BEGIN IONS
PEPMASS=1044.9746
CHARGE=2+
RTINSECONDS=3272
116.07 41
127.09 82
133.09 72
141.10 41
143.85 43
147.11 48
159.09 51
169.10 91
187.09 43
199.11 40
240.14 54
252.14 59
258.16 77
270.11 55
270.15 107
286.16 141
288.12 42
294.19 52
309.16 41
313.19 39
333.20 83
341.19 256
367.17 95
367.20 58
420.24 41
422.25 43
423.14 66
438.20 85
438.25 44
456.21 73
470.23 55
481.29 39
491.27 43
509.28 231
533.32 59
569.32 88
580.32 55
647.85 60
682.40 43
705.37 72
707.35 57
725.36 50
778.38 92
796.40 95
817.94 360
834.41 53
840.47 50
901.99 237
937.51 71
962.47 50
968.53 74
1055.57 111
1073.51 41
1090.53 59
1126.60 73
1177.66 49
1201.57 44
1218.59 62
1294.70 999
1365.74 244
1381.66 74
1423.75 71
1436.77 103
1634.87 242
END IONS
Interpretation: VWC(+57.02)DFYQQQEGDSLWK
Conf.: 90%
Lower-ranked matches: none found
Calculated mass: 2087.9047 Da; Precursor error: +14.3 ppm; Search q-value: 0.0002; Neutral mass: 2087.935 Da
Fragment ions:
mz,ion
147.11,y1
333.20,y2
533.32,y4
705.37,y6
834.41,y7
962.47,y8
1090.53,y9
1218.59,y10
1381.66,y11
286.16,b2
1073.51,y9-17
1201.57,y10-17
258.16,a2
159.09,Imm-W
Apparently also in the isolation window: ESAPAPTAAPAASGASALFQFK (2+), giving b3 288.12, y2 294.19, y3 422.25, b5 456.21, y4 569.32, y5 682.40, b8 725.36, b9 796.40, y7 840.47, y9 968.53, y10 1055.57, y11 1126.60, y13 1294.70, y14 1365.74, y15 1436.77, y17 1634.87

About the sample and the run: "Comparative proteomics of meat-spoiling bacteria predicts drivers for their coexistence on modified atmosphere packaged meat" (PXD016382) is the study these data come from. Conditions of this sample: material: bacterial cells; medium: meat simulation medium; time: exponential growth phase. Peptides were generated by digestion with trypsin. Instrument used: Q Exactive HF-X. Fragmentation used: HCD.